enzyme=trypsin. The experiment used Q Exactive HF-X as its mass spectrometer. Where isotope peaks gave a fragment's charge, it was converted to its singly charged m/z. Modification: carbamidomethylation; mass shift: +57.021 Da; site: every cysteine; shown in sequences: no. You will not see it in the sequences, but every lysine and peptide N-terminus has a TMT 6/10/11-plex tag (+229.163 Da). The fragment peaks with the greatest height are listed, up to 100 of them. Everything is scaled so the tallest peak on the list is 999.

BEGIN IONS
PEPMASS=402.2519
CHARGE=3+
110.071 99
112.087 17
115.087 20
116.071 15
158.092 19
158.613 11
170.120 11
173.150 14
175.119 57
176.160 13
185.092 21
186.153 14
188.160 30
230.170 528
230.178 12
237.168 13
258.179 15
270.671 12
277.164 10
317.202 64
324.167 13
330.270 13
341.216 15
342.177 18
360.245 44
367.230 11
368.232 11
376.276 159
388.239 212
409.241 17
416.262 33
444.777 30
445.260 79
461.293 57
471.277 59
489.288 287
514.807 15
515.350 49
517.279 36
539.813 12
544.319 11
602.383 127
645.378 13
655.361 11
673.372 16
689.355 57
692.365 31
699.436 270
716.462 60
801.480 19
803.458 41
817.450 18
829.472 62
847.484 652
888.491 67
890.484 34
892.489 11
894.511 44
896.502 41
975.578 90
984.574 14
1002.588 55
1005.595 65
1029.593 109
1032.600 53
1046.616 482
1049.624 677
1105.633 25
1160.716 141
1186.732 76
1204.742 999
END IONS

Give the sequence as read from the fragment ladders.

Precursor neutral mass is 1203.734 Da (m/z 402.2519, charge state 3+).

b ladder (N-terminus first), start = proton (1.007):
b1 317.202: +316.195 = S with the terminal +229.16
b2 388.239: +71.037 = A
b3 489.288: +101.049 = T
b5 673.372: +184.084 = maybe P + S; order not shown
b6 829.472: +156.100 = R
Gap from the last b ion to MH+ - H2O: 357.26 = K(+229.16)

That gives SAT{184.084}RK; these steps do not settle the rest.

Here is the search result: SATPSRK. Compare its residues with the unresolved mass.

184.084 Da is PS, whose residues add up to 184.085.
Total: 1203.734 Da calculated, 1203.734 Da from the precursor.

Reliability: strong, 90%
Assigned peaks:
y_1	376.28
y_4	716.46
y_6 2+	444.78
b_1	317.20
b_2	388.24
b_3	489.29
b_5	673.37
b_6	829.47
y_2-NH3	515.35
y_2-NH3 2+	258.18
y_3-NH3	602.38
y_4-NH3	699.44
b_3-H2O	471.28
b_5-H2O	655.36
a_2	360.25
a_3	461.29
a_5	645.38
a_6	801.48
prec	1204.74
imm. R-NH3	112.09
whole tag	230.17